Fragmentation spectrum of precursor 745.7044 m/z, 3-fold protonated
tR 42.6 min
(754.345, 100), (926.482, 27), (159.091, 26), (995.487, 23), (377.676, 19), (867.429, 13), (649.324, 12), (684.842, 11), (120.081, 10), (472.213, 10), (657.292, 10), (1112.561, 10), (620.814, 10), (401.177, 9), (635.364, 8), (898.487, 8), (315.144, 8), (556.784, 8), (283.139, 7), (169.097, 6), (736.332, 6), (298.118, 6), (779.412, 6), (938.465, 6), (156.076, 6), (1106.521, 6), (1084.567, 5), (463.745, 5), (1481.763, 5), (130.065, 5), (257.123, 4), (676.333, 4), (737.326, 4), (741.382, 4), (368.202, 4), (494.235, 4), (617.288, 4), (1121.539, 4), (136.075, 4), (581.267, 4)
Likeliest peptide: GPGRPAVSGFWQGALPGQAGTSH, probability 99%
PTMs: none | Theoretical neutral mass: 2234.0981 Da | Matched intensity: 93% | Cleavages seen: 13 of 22
Annotated peaks: y1 at 156.076, y4 at 401.177, y5 at 472.213, y7 at 657.292, y8 at 754.345, y8 2+ at 377.676, y9 at 867.429, y10 at 938.465, y11 at 995.487, b4 at 368.202, b7 at 635.364, b9 at 779.412, b10 at 926.482, b10 2+ at 463.745, b11 at 1112.561, b11 2+ at 556.784, b12 2+ at 620.814, b13 2+ at 649.324, b14 2+ at 684.842, b15 at 1481.763, b15 2+ at 741.382, y8-H2O at 736.332, y8-NH3 at 737.326, y12-NH3 at 1106.521, b14-NH3 2+ at 676.333, a10 at 898.487, a11 at 1084.567, PA internal at 169.097, QGA internal at 257.123, PGQ internal at 283.139, WQ internal at 315.144, Imm-F at 120.081, Imm-W at 159.091

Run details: Organism of origin: Homo sapiens. Fragmentation mode: HCD.